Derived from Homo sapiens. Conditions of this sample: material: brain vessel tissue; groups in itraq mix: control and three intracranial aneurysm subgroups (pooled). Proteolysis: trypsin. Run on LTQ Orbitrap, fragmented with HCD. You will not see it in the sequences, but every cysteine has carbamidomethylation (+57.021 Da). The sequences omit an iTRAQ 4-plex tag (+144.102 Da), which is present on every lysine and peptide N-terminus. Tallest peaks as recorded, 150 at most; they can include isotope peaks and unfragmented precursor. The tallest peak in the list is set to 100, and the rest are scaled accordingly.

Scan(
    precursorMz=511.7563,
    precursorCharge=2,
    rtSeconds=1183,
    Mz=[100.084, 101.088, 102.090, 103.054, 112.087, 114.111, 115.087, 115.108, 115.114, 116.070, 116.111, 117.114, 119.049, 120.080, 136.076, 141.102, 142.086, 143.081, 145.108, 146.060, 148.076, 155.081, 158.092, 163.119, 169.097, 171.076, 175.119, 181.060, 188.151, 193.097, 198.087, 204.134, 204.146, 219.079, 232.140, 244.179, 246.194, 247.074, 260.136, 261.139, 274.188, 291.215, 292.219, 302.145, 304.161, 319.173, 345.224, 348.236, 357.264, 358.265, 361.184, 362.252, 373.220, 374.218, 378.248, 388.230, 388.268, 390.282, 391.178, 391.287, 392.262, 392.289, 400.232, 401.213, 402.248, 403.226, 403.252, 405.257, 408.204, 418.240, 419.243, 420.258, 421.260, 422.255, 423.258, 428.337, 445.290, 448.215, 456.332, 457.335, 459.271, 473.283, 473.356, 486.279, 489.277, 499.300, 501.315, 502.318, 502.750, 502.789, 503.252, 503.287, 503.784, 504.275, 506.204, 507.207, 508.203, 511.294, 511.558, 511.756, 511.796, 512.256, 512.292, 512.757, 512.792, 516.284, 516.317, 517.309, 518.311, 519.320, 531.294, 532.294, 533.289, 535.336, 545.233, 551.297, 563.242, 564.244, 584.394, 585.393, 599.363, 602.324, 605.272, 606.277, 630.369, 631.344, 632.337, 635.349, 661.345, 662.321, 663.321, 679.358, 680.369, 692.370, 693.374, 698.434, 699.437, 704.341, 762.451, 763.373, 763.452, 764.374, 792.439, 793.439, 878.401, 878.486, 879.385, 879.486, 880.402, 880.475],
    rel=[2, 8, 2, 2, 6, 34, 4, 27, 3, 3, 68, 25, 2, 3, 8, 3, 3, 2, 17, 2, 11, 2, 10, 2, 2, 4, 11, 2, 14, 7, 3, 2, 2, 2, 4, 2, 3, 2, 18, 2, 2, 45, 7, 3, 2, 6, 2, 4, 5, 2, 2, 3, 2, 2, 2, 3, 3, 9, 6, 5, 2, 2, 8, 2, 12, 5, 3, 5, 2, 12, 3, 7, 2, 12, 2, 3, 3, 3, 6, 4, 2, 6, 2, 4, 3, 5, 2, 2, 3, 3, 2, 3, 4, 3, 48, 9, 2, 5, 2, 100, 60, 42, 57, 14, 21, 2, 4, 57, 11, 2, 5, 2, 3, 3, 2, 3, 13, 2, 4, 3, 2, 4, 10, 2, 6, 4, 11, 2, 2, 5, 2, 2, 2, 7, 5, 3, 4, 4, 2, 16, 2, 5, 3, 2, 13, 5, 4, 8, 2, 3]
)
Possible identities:
1. DMDVVSGR, probability 99%
Calculated monoisotopic mass: 1021.4984 Da
Explained intensity: 50%
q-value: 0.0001
Source protein: Fibulin-5 (FBLN5, Q9UBX5)
Location: 352-359
Precursor neutral mass: 1021.498 Da
Order not fixed by the main ion series: none
Assigned peaks:
112.087	R-NH3 immonium
114.111	tag reporter
115.108	tag reporter
115.114	tag reporter
116.111	tag reporter
117.114	tag reporter
145.108	tag ion
158.092	y1-NH3
175.119	y1
232.140	y2
260.136	b1
261.139	b1 isotope
302.145	y3-NH3
319.173	y3
391.178	b2
400.232	y4-H2O
401.213	y4-NH3
418.240	y4
419.243	y4 isotope
499.300	y5-H2O
502.750	prec-H2O++
503.252	prec-H2O++ isotope
506.204	b3
507.207	b3 isotope
511.756	prec++
512.256	prec++ isotope
512.757	prec++ 2nd isotope
517.309	y5
518.311	y5 isotope
605.272	b4
606.277	b4 isotope
632.337	y6
704.341	b5
763.373	y7
764.374	y7 isotope